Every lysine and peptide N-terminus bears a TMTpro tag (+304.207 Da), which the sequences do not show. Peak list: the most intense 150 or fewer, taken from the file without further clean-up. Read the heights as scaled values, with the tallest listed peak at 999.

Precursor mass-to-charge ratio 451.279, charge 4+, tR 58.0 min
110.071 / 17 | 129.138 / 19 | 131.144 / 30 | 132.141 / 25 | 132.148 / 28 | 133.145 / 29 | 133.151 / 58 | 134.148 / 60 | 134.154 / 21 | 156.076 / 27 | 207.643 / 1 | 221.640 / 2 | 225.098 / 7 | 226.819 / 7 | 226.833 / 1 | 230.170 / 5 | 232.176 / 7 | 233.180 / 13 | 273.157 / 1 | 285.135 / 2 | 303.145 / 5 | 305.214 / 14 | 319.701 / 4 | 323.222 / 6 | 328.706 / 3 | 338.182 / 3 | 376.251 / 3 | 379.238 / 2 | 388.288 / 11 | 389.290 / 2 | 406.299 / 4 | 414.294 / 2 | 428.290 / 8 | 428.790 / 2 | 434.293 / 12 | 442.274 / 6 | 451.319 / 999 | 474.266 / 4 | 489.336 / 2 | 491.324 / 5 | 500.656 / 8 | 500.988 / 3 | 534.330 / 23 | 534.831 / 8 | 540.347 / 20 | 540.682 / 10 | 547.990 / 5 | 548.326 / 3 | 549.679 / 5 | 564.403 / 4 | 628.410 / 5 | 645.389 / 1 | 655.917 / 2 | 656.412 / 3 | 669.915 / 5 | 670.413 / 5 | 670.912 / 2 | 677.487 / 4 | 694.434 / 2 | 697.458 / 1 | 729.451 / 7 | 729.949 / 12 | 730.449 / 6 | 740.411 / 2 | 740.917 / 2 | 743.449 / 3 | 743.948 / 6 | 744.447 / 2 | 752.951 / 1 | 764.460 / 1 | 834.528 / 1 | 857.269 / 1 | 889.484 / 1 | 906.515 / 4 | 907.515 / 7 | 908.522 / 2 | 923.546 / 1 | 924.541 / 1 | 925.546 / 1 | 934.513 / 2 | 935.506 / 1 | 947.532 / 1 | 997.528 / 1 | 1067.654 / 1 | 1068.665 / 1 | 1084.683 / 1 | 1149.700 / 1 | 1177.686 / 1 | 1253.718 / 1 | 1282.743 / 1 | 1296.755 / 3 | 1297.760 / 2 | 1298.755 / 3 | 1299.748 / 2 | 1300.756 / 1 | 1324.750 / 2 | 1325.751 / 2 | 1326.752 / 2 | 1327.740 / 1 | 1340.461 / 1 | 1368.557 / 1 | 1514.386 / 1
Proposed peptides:
1. ALRPLPDKFH	99%
Elemental formula: C72[13C]14H138N18[15N]4O19 | Calculated mass: 1801.0860 Da | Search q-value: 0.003 | Termini: one end was not made by the enzyme
Annotated peaks:
156.076 → y1+ +H
303.145 → y2+ +F
947.532 → y5+ +PDK
474.266 → y5++
376.251 → b1+ +A
489.336 → b2+ +L
323.222 → b3++ +R
428.290 → b5++ +PL
1067.654 → b7+ +PD
534.330 → b7++
500.656 → b8+++ +K
549.679 → b9+++ +F
285.135 → y2-H2O+
628.410 → b3-NH3+
645.389 → internal PDK
110.071 → imm. H
305.214 → whole tag
129.138 → tag reporter
131.144 → tag reporter
132.141 → tag reporter
132.148 → tag reporter
133.145 → tag reporter
133.151 → tag reporter
134.148 → tag reporter
134.154 → tag reporter
428.790 → b5++ isotope
500.988 → b8+++ isotope
534.831 → b7++ isotope
1068.665 → b7+ isotope

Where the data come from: Digestion protease: trypsin. Acquisition instrument: Orbitrap Fusion Lumos.